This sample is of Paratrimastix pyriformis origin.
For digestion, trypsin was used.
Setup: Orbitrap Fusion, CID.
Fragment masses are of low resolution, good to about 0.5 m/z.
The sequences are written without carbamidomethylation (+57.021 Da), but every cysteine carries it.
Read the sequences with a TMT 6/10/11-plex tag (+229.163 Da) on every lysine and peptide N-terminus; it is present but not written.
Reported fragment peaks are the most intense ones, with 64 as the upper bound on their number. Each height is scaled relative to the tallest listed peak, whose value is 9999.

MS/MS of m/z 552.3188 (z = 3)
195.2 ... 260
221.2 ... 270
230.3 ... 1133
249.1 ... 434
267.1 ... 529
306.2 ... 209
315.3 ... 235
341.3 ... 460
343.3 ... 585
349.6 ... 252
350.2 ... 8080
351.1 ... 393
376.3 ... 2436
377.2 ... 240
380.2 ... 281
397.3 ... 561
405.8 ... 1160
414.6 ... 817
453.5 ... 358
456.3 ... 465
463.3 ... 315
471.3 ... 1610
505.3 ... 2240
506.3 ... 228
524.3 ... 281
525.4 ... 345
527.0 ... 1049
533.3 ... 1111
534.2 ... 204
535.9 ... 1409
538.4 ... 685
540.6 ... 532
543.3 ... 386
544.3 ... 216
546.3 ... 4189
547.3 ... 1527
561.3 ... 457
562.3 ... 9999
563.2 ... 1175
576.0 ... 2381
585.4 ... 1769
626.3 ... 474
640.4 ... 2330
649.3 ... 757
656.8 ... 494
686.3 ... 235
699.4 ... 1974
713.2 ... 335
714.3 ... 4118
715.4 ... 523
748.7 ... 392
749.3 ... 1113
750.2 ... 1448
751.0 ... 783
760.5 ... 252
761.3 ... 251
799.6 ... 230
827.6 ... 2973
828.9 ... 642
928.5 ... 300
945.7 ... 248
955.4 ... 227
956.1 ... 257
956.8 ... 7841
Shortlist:
#1 LLEELEHGEK: high, 99%
Modified residues: only the fixed ones
Elemental formula: C68[13C]8H125N15[15N]2O23
Calculated mass: 1653.9343 Da
Mass error: +0.1 ppm
Matched intensity: 74%
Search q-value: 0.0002
Protein: Ubiquitin-conjugating enzyme (PAPYR_10118, A0ABQ8UAI9)
Residues: 12-21
Precursor neutral mass: 1653.935 Da
Marked peaks:
195.2 ... 260 "?"
221.2 ... 270 "?"
230.3 ... 1133 "?"
249.1 ... 434 "?"
267.1 ... 529 "?"
306.2 ... 209 "?"
315.3 ... 235 "a1"
341.3 ... 460 "?"
343.3 ... 585 "b1"
349.6 ... 252 "?"
350.2 ... 8080 "y4^2"
351.1 ... 393 "?"
376.3 ... 2436 "y1"
377.2 ... 240 "y1 M+1"
380.2 ... 281 "?"
397.3 ... 561 "?"
405.8 ... 1160 "?"
414.6 ... 817 "b5^2 or y5^2"
453.5 ... 358 "?"
456.3 ... 465 "b2"
463.3 ... 315 "?"
471.3 ... 1610 "y6^2"
505.3 ... 2240 "y2"
506.3 ... 228 "y2 M+1"
524.3 ... 281 "?"
525.4 ... 345 "?"
527.0 ... 1049 "y7-18^2"
533.3 ... 1111 "?"
534.2 ... 204 "?"
535.9 ... 1409 "y7^2"
538.4 ... 685 "?"
540.6 ... 532 "?"
543.3 ... 386 "?"
544.3 ... 216 "?"
546.3 ... 4189 "precursor-18^3"
547.3 ... 1527 "?"
561.3 ... 457 "?"
562.3 ... 9999 "y3"
563.2 ... 1175 "y3 M+1"
576.0 ... 2381 "b8^2"
585.4 ... 1769 "b3"
626.3 ... 474 "?"
640.4 ... 2330 "b9^2"
649.3 ... 757 "?"
656.8 ... 494 "?"
686.3 ... 235 "?"
699.4 ... 1974 "y4"
713.2 ... 335 "?"
714.3 ... 4118 "b4"
715.4 ... 523 "b4 M+1"
748.7 ... 392 "?"
749.3 ... 1113 "?"
750.2 ... 1448 "?"
751.0 ... 783 "?"
760.5 ... 252 "?"
761.3 ... 251 "?"
799.6 ... 230 "?"
827.6 ... 2973 "b5"
828.9 ... 642 "?"
928.5 ... 300 "?"
945.7 ... 248 "?"
955.4 ... 227 "?"
956.1 ... 257 "?"
956.8 ... 7841 "b6"